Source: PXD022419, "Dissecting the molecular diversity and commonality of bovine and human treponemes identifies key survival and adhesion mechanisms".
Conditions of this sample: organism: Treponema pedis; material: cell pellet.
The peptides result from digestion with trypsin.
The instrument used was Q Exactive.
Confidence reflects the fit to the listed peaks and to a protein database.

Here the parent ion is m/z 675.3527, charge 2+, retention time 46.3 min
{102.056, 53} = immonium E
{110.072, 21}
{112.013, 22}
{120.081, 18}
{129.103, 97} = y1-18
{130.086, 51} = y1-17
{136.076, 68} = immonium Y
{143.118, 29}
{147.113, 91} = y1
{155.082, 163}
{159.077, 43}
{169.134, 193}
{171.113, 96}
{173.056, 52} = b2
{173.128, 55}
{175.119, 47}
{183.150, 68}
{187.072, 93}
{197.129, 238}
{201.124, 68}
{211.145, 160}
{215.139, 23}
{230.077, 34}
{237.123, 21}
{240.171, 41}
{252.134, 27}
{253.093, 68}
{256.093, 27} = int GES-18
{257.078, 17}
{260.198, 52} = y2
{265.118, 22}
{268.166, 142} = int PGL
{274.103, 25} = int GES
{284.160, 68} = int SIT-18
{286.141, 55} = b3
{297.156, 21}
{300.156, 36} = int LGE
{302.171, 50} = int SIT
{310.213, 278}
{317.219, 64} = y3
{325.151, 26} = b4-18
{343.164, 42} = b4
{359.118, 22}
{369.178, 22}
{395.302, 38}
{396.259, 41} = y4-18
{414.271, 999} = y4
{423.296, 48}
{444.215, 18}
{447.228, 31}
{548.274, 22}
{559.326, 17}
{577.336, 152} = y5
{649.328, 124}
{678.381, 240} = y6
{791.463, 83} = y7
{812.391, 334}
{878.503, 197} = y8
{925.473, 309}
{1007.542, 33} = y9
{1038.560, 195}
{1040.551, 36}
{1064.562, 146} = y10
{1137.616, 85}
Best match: GDLGESITYPGLK (99%)
Formula: C60H96N14O21; Theoretical neutral mass: 1348.6874 Da; Precursor mass error: +2.5 ppm; Matched intensity: 48%; Cleavages seen: 11 of 12; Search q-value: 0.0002; Neutral mass: 1348.691 Da; Order not shown by the fragments: G1-D2
Likely co-fragmented peptide: IPVIIYTTSGGAR (2+, m/z 674.39): 175.119 (y1), 211.145 (b2), 310.213 (b3), 423.296 (b4), 649.328 (y7), 812.391 (y8), 925.473 (y9), 1038.560 (y10)